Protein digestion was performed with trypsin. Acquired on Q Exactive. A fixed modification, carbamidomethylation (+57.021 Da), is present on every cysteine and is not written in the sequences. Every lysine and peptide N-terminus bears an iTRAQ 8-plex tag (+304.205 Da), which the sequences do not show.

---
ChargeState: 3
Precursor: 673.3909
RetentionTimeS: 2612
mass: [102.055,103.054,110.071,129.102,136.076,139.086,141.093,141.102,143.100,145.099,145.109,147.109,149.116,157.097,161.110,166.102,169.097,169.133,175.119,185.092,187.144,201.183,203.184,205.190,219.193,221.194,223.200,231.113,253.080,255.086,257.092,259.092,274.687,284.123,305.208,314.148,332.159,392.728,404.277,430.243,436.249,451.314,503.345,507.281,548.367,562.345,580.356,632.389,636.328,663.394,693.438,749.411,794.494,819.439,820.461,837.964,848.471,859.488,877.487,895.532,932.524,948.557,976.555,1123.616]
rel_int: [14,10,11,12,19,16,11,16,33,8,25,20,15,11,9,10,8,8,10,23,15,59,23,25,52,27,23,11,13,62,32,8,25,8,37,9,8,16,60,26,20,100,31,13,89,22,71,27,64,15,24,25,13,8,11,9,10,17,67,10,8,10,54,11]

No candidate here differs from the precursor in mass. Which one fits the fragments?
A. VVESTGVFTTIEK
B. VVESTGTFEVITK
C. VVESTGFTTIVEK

Option A: VVESTGVFTTIEK.

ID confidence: 99%
Assigned peaks:
ion	m/z
imm. E	102.06
cleaved tag	305.21
b1	404.28
y1	451.31
b2	503.35
y2-H2O	562.35
y2	580.36
b3	632.39
y3	693.44
y11-H2O 2+	749.41
y4	794.49
b5	820.46
b6	877.49
y5	895.53
a7	948.56
b7	976.56
b8	1123.62